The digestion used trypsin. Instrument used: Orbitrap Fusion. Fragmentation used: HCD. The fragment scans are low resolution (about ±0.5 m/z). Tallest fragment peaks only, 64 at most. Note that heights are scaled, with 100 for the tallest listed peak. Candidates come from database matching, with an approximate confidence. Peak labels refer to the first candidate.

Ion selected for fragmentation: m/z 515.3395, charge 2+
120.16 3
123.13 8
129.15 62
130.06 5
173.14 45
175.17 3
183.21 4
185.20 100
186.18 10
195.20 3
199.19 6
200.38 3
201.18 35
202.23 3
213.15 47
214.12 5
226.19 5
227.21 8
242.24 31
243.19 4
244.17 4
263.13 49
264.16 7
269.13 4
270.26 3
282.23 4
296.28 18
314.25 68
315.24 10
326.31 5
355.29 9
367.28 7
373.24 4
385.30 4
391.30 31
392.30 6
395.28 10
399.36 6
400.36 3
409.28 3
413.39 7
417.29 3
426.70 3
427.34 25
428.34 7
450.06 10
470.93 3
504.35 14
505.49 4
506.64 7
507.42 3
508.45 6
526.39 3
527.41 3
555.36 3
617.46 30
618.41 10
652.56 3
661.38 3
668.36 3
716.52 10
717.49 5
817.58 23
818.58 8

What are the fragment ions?
* 120.16 = immonium F
* 185.20 = a2
* 195.20 = b2-H2O
* 213.15 = b2
* 263.13 = y2
* 296.28 = b3-H2O
* 314.25 = b3
* 373.24 = y3-H2O
* 385.30 = a4
* 391.30 = y3
* 392.30 = y3 isotope
* 395.28 = b4-H2O
* 409.28 = y7²⁺
* 413.39 = b4
* 450.06 = y8-H2O²⁺
* 504.35 = y4
* 505.49 = y4 isotope
* 508.45 = b5-H2O
* 526.39 = b5
* 617.46 = y5
* 618.41 = y5 isotope
* 716.52 = y6
* 717.49 = y6 isotope
* 817.58 = y7
* 818.58 = y7 isotope

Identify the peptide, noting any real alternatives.
* LVTVIIKPF (prob. 99%)

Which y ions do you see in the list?
y2, y3, y4, y5, y6 and y7.

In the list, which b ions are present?
b2, b3, b4 and b5.

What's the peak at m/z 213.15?
At m/z 213.15: b2, corresponding to the first 2 residues (LV), charge 1+.